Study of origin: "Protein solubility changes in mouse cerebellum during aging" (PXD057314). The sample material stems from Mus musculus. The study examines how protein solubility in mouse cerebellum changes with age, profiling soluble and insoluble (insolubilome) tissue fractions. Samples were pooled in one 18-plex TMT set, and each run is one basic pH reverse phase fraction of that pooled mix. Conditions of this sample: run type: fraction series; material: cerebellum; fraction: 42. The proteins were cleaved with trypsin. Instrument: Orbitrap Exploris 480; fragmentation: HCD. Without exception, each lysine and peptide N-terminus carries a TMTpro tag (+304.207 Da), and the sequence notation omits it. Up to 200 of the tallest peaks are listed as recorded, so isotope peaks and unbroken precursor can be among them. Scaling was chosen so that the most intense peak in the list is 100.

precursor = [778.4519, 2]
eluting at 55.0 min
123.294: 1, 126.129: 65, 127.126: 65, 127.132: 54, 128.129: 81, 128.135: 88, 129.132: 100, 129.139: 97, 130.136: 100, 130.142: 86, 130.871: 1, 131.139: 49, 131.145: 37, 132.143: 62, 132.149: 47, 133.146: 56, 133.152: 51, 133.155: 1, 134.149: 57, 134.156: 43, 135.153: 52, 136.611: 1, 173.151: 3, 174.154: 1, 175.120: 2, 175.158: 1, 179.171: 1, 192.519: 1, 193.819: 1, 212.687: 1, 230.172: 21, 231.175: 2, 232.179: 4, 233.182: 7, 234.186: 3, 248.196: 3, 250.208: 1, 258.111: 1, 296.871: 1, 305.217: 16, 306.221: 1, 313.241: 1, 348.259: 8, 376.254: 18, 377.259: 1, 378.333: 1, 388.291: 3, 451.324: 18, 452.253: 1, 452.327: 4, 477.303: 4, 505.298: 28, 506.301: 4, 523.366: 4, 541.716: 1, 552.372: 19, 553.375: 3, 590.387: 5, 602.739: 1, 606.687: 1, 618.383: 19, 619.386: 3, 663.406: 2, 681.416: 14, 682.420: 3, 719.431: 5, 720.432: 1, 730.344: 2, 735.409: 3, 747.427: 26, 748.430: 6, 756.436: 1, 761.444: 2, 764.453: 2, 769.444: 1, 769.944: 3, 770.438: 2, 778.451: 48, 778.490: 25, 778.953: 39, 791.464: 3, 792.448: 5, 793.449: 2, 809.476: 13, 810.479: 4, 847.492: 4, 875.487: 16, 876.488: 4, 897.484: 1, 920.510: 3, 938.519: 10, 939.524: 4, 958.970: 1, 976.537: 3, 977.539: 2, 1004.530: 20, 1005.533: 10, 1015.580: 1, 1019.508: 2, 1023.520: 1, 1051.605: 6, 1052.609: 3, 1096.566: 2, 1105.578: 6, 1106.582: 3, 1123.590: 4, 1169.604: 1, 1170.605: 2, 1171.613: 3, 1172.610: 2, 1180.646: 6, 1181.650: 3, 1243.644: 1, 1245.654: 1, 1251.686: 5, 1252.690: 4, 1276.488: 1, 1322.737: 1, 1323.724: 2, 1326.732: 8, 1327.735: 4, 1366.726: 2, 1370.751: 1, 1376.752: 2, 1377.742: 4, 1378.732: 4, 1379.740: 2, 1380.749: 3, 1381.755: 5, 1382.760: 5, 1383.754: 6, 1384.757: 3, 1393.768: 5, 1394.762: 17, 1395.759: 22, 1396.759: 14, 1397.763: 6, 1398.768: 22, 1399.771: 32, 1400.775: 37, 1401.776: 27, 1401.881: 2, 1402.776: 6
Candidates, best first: {"AELEQETK": 0.99}
Monoisotopic mass: 1554.8750 Da
Share of listed intensity explained: 81%
Bonds covered: 7 of 7
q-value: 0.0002
Protein's organism: Mus musculus
Measured neutral mass: 1554.889 Da
Order not shown by the fragments: none
Labelled peaks: 126.129 is tag reporter, 127.126 is tag reporter, 127.132 is tag reporter, 128.129 is tag reporter, 128.135 is tag reporter, 129.132 is tag reporter, 129.139 is tag reporter, 130.136 is tag reporter, 130.142 is tag reporter, 131.139 is tag reporter, 131.145 is tag reporter, 132.143 is tag reporter, 132.149 is tag reporter, 133.146 is tag reporter, 133.152 is tag reporter, 133.155 is tag reporter, 134.149 is tag reporter, 134.156 is tag reporter, 135.153 is tag reporter, 258.111 is int EQ, 305.217 is whole tag, 306.221 is whole tag M+1, 348.259 is a1, 376.254 is b1, 377.259 is b1 M+1, 451.324 is y1, 452.327 is y1 M+1, 477.303 is a2, 505.298 is b2, 506.301 is b2 M+1, 552.372 is y2, 553.375 is y2 M+1, 590.387 is a3, 618.383 is b3, 619.386 is b3 M+1, 663.406 is y3-H2O, 681.416 is y3, 682.420 is y3 M+1, 719.431 is a4, 720.432 is a4 M+1, 747.427 is b4, 748.430 is b4 M+1, 769.444 is precursor-H2O++, 769.944 is precursor-NH3++, 778.451 is precursor++, 778.953 is precursor++ M+1, 791.464 is y4-H2O, 792.448 is y4-NH3, 793.449 is y4-NH3 M+1, 809.476 is y4, 810.479 is y4 M+1, 847.492 is a5, 875.487 is b5, 876.488 is b5 M+1, 920.510 is y5-H2O, 938.519 is y5, 939.524 is y5 M+1, 976.537 is a6, 977.539 is a6 M+1, 1004.530 is b6, 1005.533 is b6 M+1, 1051.605 is y6, 1052.609 is y6 M+1, 1105.578 is b7, 1106.582 is b7 M+1, 1180.646 is y7, 1181.650 is y7 M+1